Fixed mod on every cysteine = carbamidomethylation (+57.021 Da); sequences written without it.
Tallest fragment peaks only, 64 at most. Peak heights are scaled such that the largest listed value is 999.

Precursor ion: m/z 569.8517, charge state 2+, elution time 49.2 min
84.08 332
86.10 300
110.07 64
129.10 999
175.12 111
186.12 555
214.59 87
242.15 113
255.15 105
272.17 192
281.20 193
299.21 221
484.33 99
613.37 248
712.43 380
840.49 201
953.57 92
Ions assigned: 175.12 is y1 +R, 272.17 is y2 +P, 484.33 is y4 +VL, 613.37 is y5 +E, 712.43 is y6 +V, 840.49 is y7 +Q, 953.57 is y8 +L, 186.12 is b2 +GK, 299.21 is b3 +L, 255.15 is y2-NH3, 281.20 is b3-H2O, 242.15 is int(LQ), 84.08 is Imm-K-NH3, 86.10 is Imm-L/I
Possible peptides:
* GKLQVEVLPR | 99%
Mods: none | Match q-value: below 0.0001

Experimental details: The sample analysed here came from Microbacterium sp. LEw-1055. Sample details: strain: Viu22. The digesting enzyme was trypsin. Which instrument? Q Exactive HF.